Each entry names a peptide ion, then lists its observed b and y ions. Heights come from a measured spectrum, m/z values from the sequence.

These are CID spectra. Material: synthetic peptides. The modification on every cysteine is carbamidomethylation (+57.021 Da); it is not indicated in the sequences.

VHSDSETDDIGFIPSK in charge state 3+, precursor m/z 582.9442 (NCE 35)
166.102 / 1 y3^2
220.100 / 1 b4^2
234.145 / 1 y2
237.135 / 1 b2
296.179 / 1 y5^2
324.689 / 1 y6^2
328.138 / 1 b6^2
331.198 / 31 y3
378.662 / 1 b7^2
381.231 / 7 y7^2
436.175 / 3 b8^2
438.745 / 2 y8^2
439.194 / 2 b4
444.282 / 14 y4
493.689 / 18 b9^2
496.258 / 2 y9^2
526.226 / 2 b5
546.782 / 3 y10^2
550.231 / 95 b10^2
578.741 / 1 b11^2
591.350 / 15 y5
611.304 / 1 y11^2
648.372 / 100 y6
652.276 / 28 b12^2
655.268 / 3 b6
708.818 / 83 b13^2
712.333 / 1 y13^2
756.316 / 2 b7
757.344 / 3 b14^2
761.456 / 5 y7
800.860 / 4 b15^2
824.378 / 1 y15^2
871.343 / 3 b8
876.483 / 2 y8
986.370 / 24 b9
991.509 / 1 y9
1092.557 / 1 y10
1099.454 / 1 b10
1156.475 / 1 b11
1303.544 / 1 b12
1416.628 / 1 b13

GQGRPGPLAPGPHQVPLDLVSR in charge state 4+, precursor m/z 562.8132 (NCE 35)
175.119 / 1 y1
181.113 / 1 y3^2
186.087 / 2 b2
200.109 / 1 b4^2
237.655 / 1 y4^2
243.109 / 1 b3
248.635 / 1 b5^2
262.151 / 3 y2
277.146 / 1 b6^2
325.672 / 2 b7^2
361.219 / 9 y3
382.214 / 8 b8^2
388.556 / 1 y10^3
399.210 / 2 b4
400.237 / 10 y7^2
417.733 / 54 b9^2
420.907 / 1 y11^3
449.771 / 2 y8^2
450.906 / 3 b14^3
466.259 / 2 b10^2
472.265 / 48 y13^3
474.303 / 6 y4
494.770 / 1 b11^2
496.263 / 5 b5
513.801 / 2 y9^2
516.279 / 8 b16^3
533.639 / 1 y15^3
543.296 / 3 b12^2
553.974 / 10 b17^3
565.990 / 1 y16^3
582.330 / 1 y10^2
589.330 / 10 y5
617.348 / 4 y18^3
630.857 / 5 y11^2
650.337 / 1 b7
659.367 / 3 y12^2
669.381 / 1 y19^3
675.855 / 1 b14^2
688.388 / 1 y20^3
702.414 / 2 y6
707.894 / 100 y13^2
725.389 / 19 b15^2
743.412 / 13 y14^2
763.421 / 4 b8
799.467 / 12 y7
830.458 / 3 b17^2
834.458 / 12 b9
887.971 / 9 b18^2
898.536 / 2 y8
925.518 / 1 y18^2
931.511 / 1 b10
944.513 / 1 b19^2
988.532 / 1 b11
1003.568 / 1 y19^2
1026.594 / 1 y9
1037.563 / 1 b21^2
1085.585 / 1 b12
1163.653 / 1 y10

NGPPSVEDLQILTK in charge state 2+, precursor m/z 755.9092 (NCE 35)
248.160 / 10 y2
269.124 / 6 b3
361.245 / 20 y3
366.177 / 2 b4
415.753 / 1 y7^2
453.209 / 2 b5
474.329 / 20 y4
480.274 / 1 y8^2
552.278 / 9 b6
573.324 / 1 y10^2
602.387 / 16 y5
621.851 / 5 y11^2
681.320 / 3 b7
698.888 / 56 y13^2
715.471 / 15 y6
796.347 / 4 b8
830.498 / 29 y7
909.431 / 3 b9
959.541 / 100 y8
1037.490 / 5 b10
1058.609 / 23 y9
1145.641 / 16 y10
1150.574 / 10 b11
1242.694 / 38 y11
1263.658 / 7 b12
1339.747 / 3 y12
1364.706 / 3 b13
1396.768 / 1 y13

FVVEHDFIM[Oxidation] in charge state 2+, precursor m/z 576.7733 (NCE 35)
166.053 / 9 y1
247.144 / 12 b2
279.137 / 20 y2
339.649 / 1 y5^2
346.213 / 2 b3
364.174 / 1 b6^2
426.206 / 2 y3
453.705 / 4 y7^2
475.255 / 1 b4
494.250 / 3 b8^2
541.233 / 1 y4
612.314 / 2 b5
678.292 / 3 y5
727.341 / 3 b6
807.334 / 8 y6
874.409 / 34 b7
906.403 / 42 y7
987.493 / 100 b8
1005.471 / 1 y8

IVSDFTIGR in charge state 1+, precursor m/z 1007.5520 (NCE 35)
300.192 / 1 b3
345.224 / 2 y3
415.219 / 3 b4
446.272 / 2 y4
562.287 / 1 b5
593.341 / 100 y5
663.335 / 4 b6
708.367 / 4 y6
776.419 / 1 b7
795.400 / 2 y7
833.440 / 1 b8
894.468 / 2 y8

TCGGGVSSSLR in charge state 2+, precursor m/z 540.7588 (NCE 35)
175.119 / 7 y1
262.086 / 14 b2
275.153 / 2 y5^2
288.203 / 2 y2
319.107 / 3 b3
353.198 / 2 y7^2
375.235 / 4 y3
376.129 / 2 b4
410.220 / 3 y9^2
433.150 / 4 b5
462.267 / 13 y4
490.235 / 14 y10^2
532.218 / 100 b6
549.299 / 32 y5
619.250 / 1 b7
648.367 / 8 y6
705.389 / 9 y7
706.282 / 2 b8
762.410 / 11 y8
793.315 / 2 b9
819.432 / 68 y9
906.399 / 5 b10
979.463 / 1 y10

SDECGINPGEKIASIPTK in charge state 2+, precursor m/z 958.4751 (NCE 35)
345.213 / 72 y3
458.297 / 18 y4
522.308 / 2 y10^2
545.329 / 9 y5
594.253 / 4 b11^2
616.366 / 20 y6
627.856 / 12 y12^2
650.796 / 8 b12^2
662.245 / 13 b6
684.398 / 9 y13^2
686.314 / 8 b13^2
712.909 / 12 y14^2
729.451 / 11 y7
729.830 / 11 b14^2
776.288 / 20 b7
792.924 / 33 y15^2
834.898 / 8 b16^2
857.446 / 96 y16^2
857.545 / 96 y8
873.341 / 7 b8
885.422 / 24 b17^2
930.362 / 45 b9
986.588 / 5 y9
1043.609 / 10 y10
1059.405 / 14 b10
1140.662 / 100 y11
1187.500 / 4 b11
1254.705 / 57 y12
1300.584 / 21 b12
1367.789 / 4 y13
1371.621 / 13 b13
1424.811 / 8 y14
1458.653 / 10 b14
1571.737 / 81 b15
1584.841 / 3 y15
1668.790 / 2 b16

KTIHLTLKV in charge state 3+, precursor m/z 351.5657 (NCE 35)
118.086 / 46 y1
172.121 / 1 b3^2
180.136 / 1 y3^2
230.150 / 3 b2
230.660 / 1 y4^2
240.650 / 14 b4^2
246.181 / 9 y2
287.202 / 45 y5^2
297.192 / 13 b5^2
343.234 / 36 b3
355.732 / 7 y6^2
359.265 / 12 y3
404.258 / 11 b7^2
412.274 / 13 y7^2
460.313 / 65 y4
462.797 / 100 y8^2
480.293 / 16 b4
573.397 / 14 y5
593.377 / 1 b5
694.425 / 1 b6
710.456 / 3 y6
807.509 / 2 b7

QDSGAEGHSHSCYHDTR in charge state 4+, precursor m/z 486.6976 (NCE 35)
175.119 / 1 y1
196.100 / 1 y3^2
231.110 / 1 y5^3
244.093 / 3 b2
264.630 / 4 y4^2
276.167 / 26 y2
284.454 / 1 y6^3
313.464 / 1 y7^3
331.125 / 1 b3
336.137 / 1 b10^3
346.162 / 2 y5^2
359.151 / 2 y8^3
388.146 / 7 b4
388.161 / 7 y9^3
391.194 / 9 y3
418.492 / 1 b12^3
426.177 / 53 y6^2
433.848 / 13 y10^3
435.173 / 3 b9^2
452.855 / 100 y11^3
469.693 / 14 y7^2
472.846 / 6 b13^3
495.869 / 53 y12^3
518.532 / 1 b14^3
519.548 / 45 y13^3
528.253 / 7 y4
538.222 / 33 y8^2
538.555 / 33 y14^3
547.218 / 2 b11^2
556.875 / 6 b15^3
567.566 / 67 y15^3
581.738 / 22 y9^2
588.226 / 4 b6
590.557 / 1 b16^3
605.908 / 19 y16^3
627.234 / 6 b12^2
645.247 / 1 b7
650.268 / 2 y10^2
678.779 / 4 y11^2
691.316 / 2 y5
743.300 / 2 y12^2
777.295 / 1 b14^2
782.306 / 1 b8
807.329 / 1 y14^2
851.346 / 1 y6
885.332 / 1 b16^2
938.378 / 2 y7
1075.437 / 1 y8

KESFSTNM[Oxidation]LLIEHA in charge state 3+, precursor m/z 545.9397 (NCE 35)
173.092 / 1 b3^2
227.114 / 16 y2
235.124 / 2 y4^2
258.145 / 2 b2
290.142 / 1 b5^2
291.666 / 8 y5^2
345.177 / 3 b3
348.208 / 5 y6^2
356.156 / 18 y3
421.726 / 16 y7^2
469.241 / 100 y4
471.205 / 36 b8^2
478.747 / 19 y8^2
492.245 / 32 b4
527.747 / 55 b9^2
529.271 / 20 y9^2
572.787 / 6 y10^2
579.277 / 8 b5
582.325 / 65 y5
584.289 / 35 b10^2
640.831 / 13 b11^2
646.321 / 4 y11^2
680.325 / 8 b6
689.837 / 6 y12^2
695.409 / 31 y6
705.353 / 10 b12^2
754.359 / 8 y13^2
773.882 / 54 b13^2
794.368 / 8 b7
842.444 / 7 y7
941.403 / 6 b8
956.487 / 1 y8
1054.487 / 4 b9
1057.535 / 1 y9
1167.571 / 1 b10
1291.635 / 1 y11

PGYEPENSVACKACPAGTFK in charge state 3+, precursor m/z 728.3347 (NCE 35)
262.147 / 1 y5^2
294.181 / 2 y2
310.674 / 1 y6^2
318.145 / 6 b3
390.689 / 1 y7^2
395.229 / 1 y3
426.208 / 1 y8^2
447.187 / 22 b4
452.250 / 2 y4
490.255 / 1 y9^2
523.287 / 1 y5
544.240 / 1 b5
605.789 / 2 y11^2
620.340 / 9 y6
655.323 / 3 y12^2
666.798 / 1 b12^2
673.283 / 2 b6
698.839 / 4 y13^2
702.317 / 2 b13^2
755.861 / 5 y14^2
780.371 / 5 y7
782.332 / 2 b14^2
787.326 / 2 b7
820.382 / 3 y15^2
830.858 / 1 b15^2
851.408 / 11 y8
866.377 / 1 b16^2
868.908 / 100 y16^2
874.358 / 1 b8
894.888 / 1 b17^2
933.430 / 13 y17^2
945.411 / 1 b18^2
973.426 / 2 b9
979.503 / 3 y9
1014.961 / 18 y18^2
1043.472 / 24 y19^2
1044.463 / 15 b10
1139.534 / 3 y10
1204.494 / 1 b11
1210.571 / 3 y11
1309.639 / 1 y12
1332.589 / 1 b12
1396.671 / 1 y13
1510.714 / 1 y14
1736.809 / 1 y16

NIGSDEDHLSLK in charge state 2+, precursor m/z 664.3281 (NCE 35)
228.134 / 9 b2
260.197 / 3 y2
285.156 / 2 b3
347.229 / 8 y3
372.188 / 1 b4
421.224 / 1 y7^2
460.313 / 5 y4
478.738 / 1 y8^2
487.215 / 4 b5
522.254 / 2 y9^2
534.733 / 1 b10^2
550.765 / 77 y10^2
591.275 / 1 b11^2
597.372 / 8 y5
607.307 / 20 y11^2
616.257 / 2 b6
712.399 / 7 y6
731.284 / 3 b7
841.441 / 13 y7
868.343 / 4 b8
956.468 / 12 y8
981.427 / 11 b9
1043.500 / 14 y9
1068.459 / 5 b10
1100.522 / 100 y10
1181.543 / 6 b11
1213.606 / 1 y11